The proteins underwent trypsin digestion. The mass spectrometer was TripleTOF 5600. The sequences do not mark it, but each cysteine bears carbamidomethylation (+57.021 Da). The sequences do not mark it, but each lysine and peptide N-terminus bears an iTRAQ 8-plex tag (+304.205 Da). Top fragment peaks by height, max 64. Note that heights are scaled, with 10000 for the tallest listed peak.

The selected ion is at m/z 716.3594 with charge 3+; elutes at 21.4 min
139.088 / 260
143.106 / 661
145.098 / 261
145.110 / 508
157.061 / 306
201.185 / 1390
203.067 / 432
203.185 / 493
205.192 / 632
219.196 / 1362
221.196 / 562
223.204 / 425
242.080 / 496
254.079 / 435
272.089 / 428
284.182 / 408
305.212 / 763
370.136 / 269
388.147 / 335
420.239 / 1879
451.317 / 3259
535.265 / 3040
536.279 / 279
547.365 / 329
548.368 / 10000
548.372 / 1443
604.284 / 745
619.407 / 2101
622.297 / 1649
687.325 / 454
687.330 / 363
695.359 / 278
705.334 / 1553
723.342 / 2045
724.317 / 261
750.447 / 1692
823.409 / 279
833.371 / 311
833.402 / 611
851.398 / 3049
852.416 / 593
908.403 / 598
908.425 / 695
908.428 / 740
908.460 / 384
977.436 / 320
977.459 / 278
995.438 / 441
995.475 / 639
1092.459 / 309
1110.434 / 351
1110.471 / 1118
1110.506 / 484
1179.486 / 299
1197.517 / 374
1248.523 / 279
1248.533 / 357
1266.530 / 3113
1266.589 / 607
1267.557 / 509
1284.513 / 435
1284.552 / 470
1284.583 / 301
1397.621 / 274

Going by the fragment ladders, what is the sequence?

The precursor appears at m/z 716.3594 with charge 3+; its neutral mass is 2146.056 Da.

y-ion series, C-terminus onward, starting at 19.018 (water plus a proton):
y1 451.317: +432.299 = K(+304.21)
y2 548.372: +97.055 = P
y3 619.407: +71.035 = A
y4 750.447: +131.040 = M
From the end of the y ladder to the whole peptide (MH+): 1396.62 = a gap (residues unknown)

In the b series, reading runs from the N-terminus and begins at a proton (1.007):
b1 420.239: +419.232 = D with the terminal +304.21
b2 535.265: +115.026 = D
b3 622.297: +87.032 = S
b4 723.342: +101.045 = T
b5 851.398: +128.056 = Q
b6 908.425: +57.027 = G
b8 1110.471: +202.046 = a gap (could be D + S, in either order)
b9 1197.517: +87.046 = S
b10 1284.552: +87.035 = S
b11 1397.621: +113.069 = L/I

That gives DDSTQG{202.046}SSLMAPK; these steps do not settle the rest. L = Leu or Ile.

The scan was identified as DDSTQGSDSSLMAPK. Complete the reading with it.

Gap 202.046 -> SD (202.059)
Whole peptide: calculated 2146.067 Da, measured 2146.056.

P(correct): 99%
Assigned peaks: 451.317 is y1; 548.372 is y2; 619.407 is y3; 750.447 is y4; 420.239 is b1; 535.265 is b2; 622.297 is b3; 723.342 is b4; 851.398 is b5; 908.425 is b6; 1110.471 is b8; 1197.517 is b9; 1284.552 is b10; 1397.621 is b11; 604.284 is b3-H2O; 705.334 is b4-H2O; 833.402 is b5-H2O; 1092.459 is b8-H2O; 1266.530 is b10-H2O; 823.409 is a5; 203.067 is int. DS; 388.147 is int. QGSD; 305.212 is whole tag